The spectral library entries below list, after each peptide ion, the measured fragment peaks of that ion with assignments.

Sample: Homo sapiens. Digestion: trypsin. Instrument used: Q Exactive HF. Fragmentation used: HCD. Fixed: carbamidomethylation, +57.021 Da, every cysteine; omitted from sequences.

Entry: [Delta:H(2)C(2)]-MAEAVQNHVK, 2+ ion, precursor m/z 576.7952
    120.080 (52)
    127.086 (52)
    128.070 (30)
    129.102 (102) y1-H2O
    130.068 (1000) a1
    130.086 (49) y1-NH3
    133.729 (28)
    136.061 (83)
    147.112 (68) y1
    152.056 (62)
    158.063 (155) b1
    158.092 (31)
    175.119 (86)
    191.118 (30)
    199.107 (104)
    201.105 (407) a2
    201.112 (36)
    203.084 (43)
    205.497 (25)
    209.139 (48) internal HV-CO
    214.755 (25)
    227.102 (83)
    228.134 (72) internal VQ
    229.100 (492) b2
    237.134 (73) internal HV
    239.645 (27)
    243.109 (46) internal QN
    244.166 (46)
    244.814 (26)
    246.180 (33) y2
    252.109 (87) internal NH
    289.045 (49)
    298.139 (62)
    330.148 (45) a3
    358.142 (264) b3
    363.140 (36)
    380.167 (34) internal QNH
    383.240 (60) y3
    429.180 (159) b4
    479.235 (69) internal VQNH
    480.256 (49) y4-NH3
    497.283 (87) y4
    522.276 (63)
    524.251 (28)
    550.273 (56)
    608.314 (64) y5-NH3
    625.340 (44) y5
    649.342 (47)
    651.320 (88)
    661.302 (50)
    679.314 (88)
    724.408 (88) y6
    748.914 (30)
    750.348 (35)
    778.421 (50) y7-NH3
    795.445 (146) y7
    856.315 (26)
    906.476 (69) y8-H2O
    924.491 (147) y8
    952.741 (28)
    995.527 (28) y9
    1179.964 (29)
    1180.075 (81)
    1187.381 (34)
Estimated confidence: highly likely, 90%

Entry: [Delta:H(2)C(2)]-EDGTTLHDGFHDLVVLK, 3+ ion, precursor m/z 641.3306
    120.080 (300) immonium F
    128.070 (299) a1
    129.065 (129)
    129.102 (832) y1-H2O
    130.086 (725) y1-NH3
    136.075 (267)
    147.112 (1000) y1
    156.065 (116) b1
    175.119 (200)
    181.108 (147)
    185.092 (122)
    185.165 (133)
    187.144 (155)
    197.128 (241)
    215.139 (694)
    218.150 (112)
    225.086 (152)
    242.113 (115)
    243.097 (734) a2
    243.134 (168)
    244.092 (143)
    253.093 (992)
    260.197 (534) y2
    271.092 (465) b2
    328.114 (231) b3
    328.186 (132) internal DLV
    334.150 (121)
    352.161 (182)
    355.138 (193)
    359.264 (111) y3
    366.176 (160) internal LHD
    411.151 (147) b4-H2O
    411.680 (140)
    451.189 (268)
    457.182 (133) internal HDGF
    465.244 (130) internal HDLV
    494.187 (248)
    505.753 (218)
    512.198 (144) b5-H2O
    530.302 (172)
    532.230 (125)
    541.238 (382)
    564.313 (174)
    569.269 (114)
    570.266 (191)
    572.209 (176)
    597.778 (139)
    611.759 (161)
    633.314 (145)
    645.331 (117)
    647.312 (117)
    658.269 (126)
    667.275 (615) b12-H2O^2
    676.278 (535) b12^2
    676.780 (557) b12^2+i
    709.266 (204)
    758.412 (196)
    822.350 (133)
    873.442 (262)
    923.396 (124)
    1010.498 (236)
    1081.464 (174) b10-H2O
    1123.583 (149)
    1142.615 (120) y10
Estimated confidence: highly likely, 90%